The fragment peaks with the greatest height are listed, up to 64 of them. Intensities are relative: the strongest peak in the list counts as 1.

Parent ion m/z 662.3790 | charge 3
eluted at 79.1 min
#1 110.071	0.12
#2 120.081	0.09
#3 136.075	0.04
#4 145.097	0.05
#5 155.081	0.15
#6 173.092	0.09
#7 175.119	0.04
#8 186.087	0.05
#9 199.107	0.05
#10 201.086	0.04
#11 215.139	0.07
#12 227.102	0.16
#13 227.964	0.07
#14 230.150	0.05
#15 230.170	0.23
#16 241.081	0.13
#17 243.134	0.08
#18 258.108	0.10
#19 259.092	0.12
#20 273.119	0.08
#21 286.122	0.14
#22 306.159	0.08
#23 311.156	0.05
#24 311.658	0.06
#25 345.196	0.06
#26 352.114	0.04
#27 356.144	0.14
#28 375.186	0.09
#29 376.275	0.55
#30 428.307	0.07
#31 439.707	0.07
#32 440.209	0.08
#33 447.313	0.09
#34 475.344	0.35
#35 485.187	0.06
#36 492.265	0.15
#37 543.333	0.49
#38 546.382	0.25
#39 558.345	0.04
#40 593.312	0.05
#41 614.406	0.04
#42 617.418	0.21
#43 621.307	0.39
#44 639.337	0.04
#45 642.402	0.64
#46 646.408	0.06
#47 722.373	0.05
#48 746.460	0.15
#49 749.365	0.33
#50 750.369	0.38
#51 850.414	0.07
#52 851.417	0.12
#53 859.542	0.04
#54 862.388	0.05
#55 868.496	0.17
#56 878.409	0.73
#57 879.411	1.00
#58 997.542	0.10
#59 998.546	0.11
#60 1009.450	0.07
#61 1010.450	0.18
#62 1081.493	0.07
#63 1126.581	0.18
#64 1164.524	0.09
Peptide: (tmt)-VVDVPEEEIEAAVK(tmt), 99%
Mods: a TMT 6/10/11-plex tag on the N-terminus and a TMT 6/10/11-plex tag on K14
Formula: C83[13C]8H151N17[15N]2O29
Calculated mass: 1984.1134 Da
Mass error: +0.9 ppm
Intensity explained: 38%
Backbone bonds with an ion: 11 of 13
Protein: Lethal (1) G0289, isoform D (l(1)G0289, A0ACD4DAV1)
Species: Drosophila melanogaster
Explained peaks:
230.17	intact tag
356.14	internal-PEE
376.28	y1
428.31	b2
475.34	y2
485.19	internal-PEEE
543.33	b3
546.38	y3
614.41	a4
617.42	y4
642.40	b4
746.46	y5
859.54	y6
868.50	b6
997.54	b7
998.55	b7 M+1
1126.58	b8

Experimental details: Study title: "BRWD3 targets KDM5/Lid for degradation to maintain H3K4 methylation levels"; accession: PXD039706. Organism: Drosophila melanogaster. Conditions of this sample: material: embryos; time: 18-24 h after egg laying; extract: anti-HA immunoprecipitation; mixed conditions: BRWD3-HA IP and Oregon-R control IP, 3 replicates each. Proteins were cut into peptides with trypsin. MS2 spectra: HCD, acquired on Orbitrap Fusion.